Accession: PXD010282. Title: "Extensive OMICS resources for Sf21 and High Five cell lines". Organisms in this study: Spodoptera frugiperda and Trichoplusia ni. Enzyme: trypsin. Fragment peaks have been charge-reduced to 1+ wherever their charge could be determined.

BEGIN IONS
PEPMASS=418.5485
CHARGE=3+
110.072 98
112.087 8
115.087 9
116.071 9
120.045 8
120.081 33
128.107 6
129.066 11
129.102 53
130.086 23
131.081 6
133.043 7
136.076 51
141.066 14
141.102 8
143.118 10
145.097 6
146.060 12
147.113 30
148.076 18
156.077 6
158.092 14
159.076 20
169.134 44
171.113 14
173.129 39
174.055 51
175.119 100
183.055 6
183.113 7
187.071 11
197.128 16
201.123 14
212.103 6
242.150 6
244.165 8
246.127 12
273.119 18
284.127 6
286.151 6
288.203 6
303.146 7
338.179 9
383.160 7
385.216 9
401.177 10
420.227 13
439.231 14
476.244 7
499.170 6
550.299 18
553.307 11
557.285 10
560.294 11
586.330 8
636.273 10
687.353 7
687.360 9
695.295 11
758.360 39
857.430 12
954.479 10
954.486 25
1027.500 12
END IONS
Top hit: IGEPVSNHC(+57.02)IK [confident, 99%]
Modifications: carbamidomethylation on C9
Chemical formula: C53H88N16O17S
Mass error: +0.2 ppm
Bonds covered: 7 of 10
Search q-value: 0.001
Residues whose order the peaks leave open: I1-G2, S6-N7, C9-I10
Ions assigned:
  110.072 imm H
  129.102 y1-H2O
  130.086 y1-NH3
  133.043 imm C(cam)
  143.118 a2
  147.113 y1
  171.113 b2
  420.227 y3
  499.170 int(SNHC(+57.02))
  557.285 y4
  695.295 int(PVSNHC(+57.02))
  758.360 y6
  857.430 y7
  954.479 y8